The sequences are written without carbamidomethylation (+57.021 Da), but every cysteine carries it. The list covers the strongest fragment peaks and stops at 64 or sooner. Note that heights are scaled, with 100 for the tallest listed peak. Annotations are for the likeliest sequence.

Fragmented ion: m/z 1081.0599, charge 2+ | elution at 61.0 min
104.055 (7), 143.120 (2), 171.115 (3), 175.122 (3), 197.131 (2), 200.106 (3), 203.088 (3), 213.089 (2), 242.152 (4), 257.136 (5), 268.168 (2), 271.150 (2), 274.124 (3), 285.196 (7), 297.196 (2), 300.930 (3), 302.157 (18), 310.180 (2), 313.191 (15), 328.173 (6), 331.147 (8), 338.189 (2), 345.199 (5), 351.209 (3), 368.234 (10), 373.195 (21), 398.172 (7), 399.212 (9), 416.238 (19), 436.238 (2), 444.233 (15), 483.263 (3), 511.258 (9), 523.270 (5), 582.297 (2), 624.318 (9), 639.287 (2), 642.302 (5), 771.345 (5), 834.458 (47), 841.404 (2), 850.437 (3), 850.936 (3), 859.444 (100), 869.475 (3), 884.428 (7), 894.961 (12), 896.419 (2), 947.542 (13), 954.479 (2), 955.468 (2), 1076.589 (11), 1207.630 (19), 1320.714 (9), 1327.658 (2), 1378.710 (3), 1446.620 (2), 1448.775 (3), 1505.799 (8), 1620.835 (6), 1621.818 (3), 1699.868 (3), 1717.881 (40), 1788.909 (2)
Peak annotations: y1 +R = 175.122; y3 +NF = 436.238; y4 +S = 523.270; y5 +T = 624.318; y7 +PI = 834.458; y8 +L = 947.542; y9 +E = 1076.589; y10 +M = 1207.630; y11 +I = 1320.714; y12 +Q = 1448.775; y13 +G = 1505.799; y14 +N(+0.98) = 1620.835; y15 +P = 1717.881; y15^2+ = 859.444; y16 +A = 1788.909; y16^2+ = 894.961; b2 +GL = 171.115; b3 +M = 302.157; b4 +A = 373.195; b5 +A = 444.233; b9 = 841.404; b10 +I = 954.479; b13 +MEL = 1327.658; y15-18 = 1699.868; y15-18^2+ = 850.437; y15-17^2+ = 850.936; b7-17 = 639.287; b16-17 = 1621.818; a2 = 143.120; a4 = 345.199; a5 = 416.238; internal MA = 203.088; internal PN(+0.98) = 213.089; internal QI = 242.152; internal MAA = 274.124; internal PN(+0.98)GQ = 398.172; internal PN(+0.98)GQI = 511.258; internal PN(+0.98)GQIM = 642.302; Imm-M = 104.055
Peptide: GLMAAPN(+0.98)GQIMELPITSNFR 99%
Modifications: deamidation on N7; Matched intensity: 80%; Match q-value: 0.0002; Measured neutral mass: 2160.105 Da

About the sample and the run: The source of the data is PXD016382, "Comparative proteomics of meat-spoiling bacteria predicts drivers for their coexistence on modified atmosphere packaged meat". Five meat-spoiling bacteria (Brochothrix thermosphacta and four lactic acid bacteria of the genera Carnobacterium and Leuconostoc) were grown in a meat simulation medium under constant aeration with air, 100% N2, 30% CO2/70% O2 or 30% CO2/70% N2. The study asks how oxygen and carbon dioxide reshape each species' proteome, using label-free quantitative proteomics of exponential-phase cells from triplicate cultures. The sample: material: bacterial cells; medium: meat simulation medium; time: exponential growth phase. The enzyme used for digestion was trypsin. MS2 spectra: HCD, acquired on Q Exactive HF-X.